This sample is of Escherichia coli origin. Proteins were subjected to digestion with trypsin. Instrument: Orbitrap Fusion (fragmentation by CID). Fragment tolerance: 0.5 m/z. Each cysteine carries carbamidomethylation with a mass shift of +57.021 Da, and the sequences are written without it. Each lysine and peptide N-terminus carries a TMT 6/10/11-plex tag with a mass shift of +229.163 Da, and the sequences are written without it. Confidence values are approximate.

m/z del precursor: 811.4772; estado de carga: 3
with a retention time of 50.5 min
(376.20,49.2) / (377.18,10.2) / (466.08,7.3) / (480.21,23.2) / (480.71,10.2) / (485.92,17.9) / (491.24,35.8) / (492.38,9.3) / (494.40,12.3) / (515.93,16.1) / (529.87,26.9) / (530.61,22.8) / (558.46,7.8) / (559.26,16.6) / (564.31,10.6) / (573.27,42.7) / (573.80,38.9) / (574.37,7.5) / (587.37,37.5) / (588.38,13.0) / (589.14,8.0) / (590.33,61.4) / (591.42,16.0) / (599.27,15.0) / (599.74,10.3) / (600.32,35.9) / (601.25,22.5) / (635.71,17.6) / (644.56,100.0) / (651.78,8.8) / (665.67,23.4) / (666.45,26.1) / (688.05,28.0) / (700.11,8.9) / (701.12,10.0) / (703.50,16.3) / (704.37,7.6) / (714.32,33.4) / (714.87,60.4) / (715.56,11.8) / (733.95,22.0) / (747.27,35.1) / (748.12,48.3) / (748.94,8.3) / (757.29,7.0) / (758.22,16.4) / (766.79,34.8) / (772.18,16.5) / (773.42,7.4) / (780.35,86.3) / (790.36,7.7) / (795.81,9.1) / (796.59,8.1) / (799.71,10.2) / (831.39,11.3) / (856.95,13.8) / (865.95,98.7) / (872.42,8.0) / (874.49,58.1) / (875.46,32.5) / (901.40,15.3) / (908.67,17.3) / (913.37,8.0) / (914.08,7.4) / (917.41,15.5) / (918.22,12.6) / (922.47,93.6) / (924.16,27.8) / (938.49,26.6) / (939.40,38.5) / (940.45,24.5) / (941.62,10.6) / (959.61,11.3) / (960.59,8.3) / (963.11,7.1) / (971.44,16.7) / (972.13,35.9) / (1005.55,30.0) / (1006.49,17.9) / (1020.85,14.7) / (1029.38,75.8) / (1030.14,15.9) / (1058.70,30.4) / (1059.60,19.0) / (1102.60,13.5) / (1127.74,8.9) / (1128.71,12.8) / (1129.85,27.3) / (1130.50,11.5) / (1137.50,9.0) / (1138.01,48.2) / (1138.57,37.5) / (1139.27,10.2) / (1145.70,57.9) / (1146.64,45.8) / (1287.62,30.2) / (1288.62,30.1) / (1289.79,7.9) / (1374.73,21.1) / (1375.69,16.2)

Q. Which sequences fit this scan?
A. {"KPQFVSPGQMGNIVDK": "near certain, 99%"}

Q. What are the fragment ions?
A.
y1 +K: 376.20
y2 +D: 491.24
y3 +V: 590.33
y4 +I: 703.50
y6 +GN: 874.49
y7 +M: 1005.55
y10 +PGQ: 1287.62
y10(2+): 644.56
y11 +S: 1374.73
y11(2+): 688.05
b1 +K: 587.37
b4 +PQF: 959.61
b5 +V: 1058.70
b5(2+): 529.87
b6 +S: 1145.70
b6(2+): 573.80
b9(2+) +PGQ: 714.87
b10(2+) +M: 780.35
b13(2+) +GNI: 922.47
b14(2+) +V: 971.44
b15(2+) +D: 1029.38
y8-H2O(2+): 558.46
b2-H2O: 666.45
y1 M+1: 377.18
y2 M+1: 492.38
b1 M+1: 588.38
y3 M+1: 591.42
y4 M+1: 704.37
y6 M+1: 875.46
b4 M+1: 960.59
y7 M+1: 1006.49
b5 M+1: 1059.60
b6 M+1: 1146.64
y10 M+1: 1288.62
y11 M+1: 1375.69